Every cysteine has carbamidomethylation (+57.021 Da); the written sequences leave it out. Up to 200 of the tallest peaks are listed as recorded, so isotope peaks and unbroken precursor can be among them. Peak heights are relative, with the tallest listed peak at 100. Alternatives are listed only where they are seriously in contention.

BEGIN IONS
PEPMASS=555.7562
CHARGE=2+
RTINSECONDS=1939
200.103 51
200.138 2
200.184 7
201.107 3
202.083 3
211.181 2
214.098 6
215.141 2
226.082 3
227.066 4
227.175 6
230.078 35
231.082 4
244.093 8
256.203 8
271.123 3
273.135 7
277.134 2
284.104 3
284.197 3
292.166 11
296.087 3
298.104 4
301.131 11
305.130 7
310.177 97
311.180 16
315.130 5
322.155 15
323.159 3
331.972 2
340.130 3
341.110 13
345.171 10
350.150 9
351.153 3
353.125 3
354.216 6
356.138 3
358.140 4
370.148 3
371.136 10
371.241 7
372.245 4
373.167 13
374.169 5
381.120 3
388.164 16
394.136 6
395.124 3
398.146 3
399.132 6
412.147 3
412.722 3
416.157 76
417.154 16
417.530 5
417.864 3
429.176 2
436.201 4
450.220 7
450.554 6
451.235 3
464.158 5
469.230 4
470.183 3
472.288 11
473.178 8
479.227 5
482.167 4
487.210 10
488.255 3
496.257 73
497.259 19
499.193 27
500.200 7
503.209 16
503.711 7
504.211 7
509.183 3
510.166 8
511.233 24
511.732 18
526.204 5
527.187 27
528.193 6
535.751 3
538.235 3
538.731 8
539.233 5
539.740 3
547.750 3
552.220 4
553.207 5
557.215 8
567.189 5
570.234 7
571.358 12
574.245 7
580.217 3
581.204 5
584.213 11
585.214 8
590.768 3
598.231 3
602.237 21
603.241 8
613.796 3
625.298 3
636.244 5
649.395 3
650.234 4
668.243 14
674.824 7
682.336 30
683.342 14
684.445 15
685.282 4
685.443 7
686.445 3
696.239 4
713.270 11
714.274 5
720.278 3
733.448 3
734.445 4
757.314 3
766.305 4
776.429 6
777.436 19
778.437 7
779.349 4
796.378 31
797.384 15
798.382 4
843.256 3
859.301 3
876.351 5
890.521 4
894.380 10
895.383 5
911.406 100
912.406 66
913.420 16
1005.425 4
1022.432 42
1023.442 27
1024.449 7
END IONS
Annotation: 310.18 y2+, 496.26 y3+, 682.34 y4+, 796.38 y5+, 911.41 y6+, 200.10 b2+, 315.13 b3+, 429.18 b4+, 292.17 y2-H2O+, 479.23 y3-NH3+, 779.35 y5-NH3+, 894.38 y6-NH3+, 1022.43 y7-NH3+, 511.23 y7-H2O++, 298.10 b3-NH3+, 412.15 b4-NH3+, 598.23 b5-NH3+, 416.16 int DNW, 487.21 int NWW, 602.24 int DNWW, 201.11 b2+ 13C, 311.18 y2+ 13C, 497.26 y3+ 13C, 511.73 y7-H2O++ 13C, 603.24 int DNWW 13C, 683.34 y4+ 13C, 797.38 y5+ 13C, 798.38 y5+ 13C2, 895.38 y6-NH3+ 13C, 912.41 y6+ 13C, 1023.44 y7-NH3+ 13C, 1024.45 y7-NH3+ 13C2
Sequences that fit:
#1 AQDNWWYK	very strong
PTMs: none
Elemental formula: C53H67N13O14
Error: +4.3 ppm
Measured neutral mass: 1109.498 Da

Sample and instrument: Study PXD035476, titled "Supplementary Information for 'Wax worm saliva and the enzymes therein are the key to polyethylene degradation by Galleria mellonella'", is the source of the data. The sample under study is from Galleria mellonella. Sample details: material: saliva; time: larva; medium: beeswax. The proteins were cleaved with trypsin. Which instrument? Q Exactive HF.